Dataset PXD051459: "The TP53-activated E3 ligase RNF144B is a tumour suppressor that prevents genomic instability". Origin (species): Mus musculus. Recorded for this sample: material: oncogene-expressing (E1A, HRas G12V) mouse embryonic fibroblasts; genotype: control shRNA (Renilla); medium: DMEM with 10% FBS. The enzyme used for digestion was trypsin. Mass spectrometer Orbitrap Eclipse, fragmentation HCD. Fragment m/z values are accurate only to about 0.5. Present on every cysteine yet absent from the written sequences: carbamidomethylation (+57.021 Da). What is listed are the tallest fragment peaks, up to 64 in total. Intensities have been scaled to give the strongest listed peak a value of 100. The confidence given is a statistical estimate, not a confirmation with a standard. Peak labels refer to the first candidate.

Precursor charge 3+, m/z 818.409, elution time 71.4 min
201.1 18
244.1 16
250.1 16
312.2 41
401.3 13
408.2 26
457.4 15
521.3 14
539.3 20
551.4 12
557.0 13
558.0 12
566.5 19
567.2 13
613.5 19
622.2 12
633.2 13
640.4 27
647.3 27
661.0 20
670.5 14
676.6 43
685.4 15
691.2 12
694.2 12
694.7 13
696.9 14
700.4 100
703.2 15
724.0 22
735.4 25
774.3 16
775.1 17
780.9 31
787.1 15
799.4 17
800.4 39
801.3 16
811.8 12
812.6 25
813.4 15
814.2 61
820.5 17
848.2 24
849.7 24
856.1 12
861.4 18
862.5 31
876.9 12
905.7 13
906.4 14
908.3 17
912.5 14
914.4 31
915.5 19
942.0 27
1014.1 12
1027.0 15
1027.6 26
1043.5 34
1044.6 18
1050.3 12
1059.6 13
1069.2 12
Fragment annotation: 312.2 is y2 +HR; 700.4 is y6; 914.4 is y8 +TI; 1043.5 is y9 +E; 848.2 is y15 2+; 942.0 is y17 2+ +MG; 1027.0 is y19 2+ +GI; 780.9 is y22 3+ +SVT; 201.1 is b2 +LS; 401.3 is b4 +VT; 1014.1 is b20 2+; 915.5 is y8 M+1; 1044.6 is y9 M+1
Candidate sequences:
1. LSVTGIMGHSVQTVETISEGDHR 0.99
Modified residues: none; Theoretical neutral mass: 2452.2016 Da; Matched intensity: 29%; Cleavages seen: 10 of 22; Protein: Gem-associated protein 6 (Gemin6, Q9CX53); Position in protein: 54-76; Species: Mus musculus; Precursor neutral mass: 2452.205 Da; Order not fixed by the main ion series: V3-T4, G5-I6, M7-G8, H9-V14, T16-I17, S18-G20, H22-R23